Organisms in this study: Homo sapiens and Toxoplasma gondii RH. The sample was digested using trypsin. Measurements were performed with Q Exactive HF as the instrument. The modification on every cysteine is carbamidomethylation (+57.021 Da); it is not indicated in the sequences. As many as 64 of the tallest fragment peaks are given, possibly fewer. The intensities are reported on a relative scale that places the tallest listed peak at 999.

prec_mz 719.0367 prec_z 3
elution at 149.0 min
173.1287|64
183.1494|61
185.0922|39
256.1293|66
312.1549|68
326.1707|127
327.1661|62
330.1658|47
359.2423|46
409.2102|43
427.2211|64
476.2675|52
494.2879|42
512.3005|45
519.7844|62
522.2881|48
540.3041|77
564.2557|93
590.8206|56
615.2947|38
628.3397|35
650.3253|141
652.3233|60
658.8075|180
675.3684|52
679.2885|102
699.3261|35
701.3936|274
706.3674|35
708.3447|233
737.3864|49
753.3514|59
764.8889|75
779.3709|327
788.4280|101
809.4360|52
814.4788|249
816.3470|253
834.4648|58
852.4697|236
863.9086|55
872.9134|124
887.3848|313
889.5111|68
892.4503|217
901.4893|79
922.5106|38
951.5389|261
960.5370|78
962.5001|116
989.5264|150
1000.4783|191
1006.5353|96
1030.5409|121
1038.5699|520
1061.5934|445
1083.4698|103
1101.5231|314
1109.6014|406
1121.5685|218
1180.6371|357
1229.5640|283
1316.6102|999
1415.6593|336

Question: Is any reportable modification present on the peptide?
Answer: No modifications to list.

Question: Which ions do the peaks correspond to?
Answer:
y13	1316.6102
y14	1415.6593
y10	1101.5231
y8	887.3848
y12	1229.5640
y7	816.3470
y14++	708.3447
y9	1000.4783
y13++	658.8075
internal-PLD	326.1707
y17++	872.9134
y6	679.2885
y5	564.2557
internal-PLDTL	540.3041
y15++	764.8889
internal-LDT-H2O	312.1549
internal-PLDT	427.2211
a2	173.1287
y17-H2O++	863.9086
internal-LDT	330.1658
y12++	615.2947
y14-H2O++	699.3261

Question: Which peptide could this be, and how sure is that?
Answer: TVPLDTLVSGATLAHDSENSK
Confidence in the match: 99%
Lower-ranked matches: -

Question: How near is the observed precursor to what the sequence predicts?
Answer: Expected m/z 719.0341; deviation +3.6 ppm.

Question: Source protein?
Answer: SAG-related sequence SRS23 (TGRH88_031740, A0A7J6K8P8, Toxoplasma gondii), residues 83 to 103.

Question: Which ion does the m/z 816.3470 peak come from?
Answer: The ion observed at m/z 816.3470 is y7. It represents the last 7 residues (HDSENSK), charge 1+.

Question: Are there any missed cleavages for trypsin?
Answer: The peptide contains none.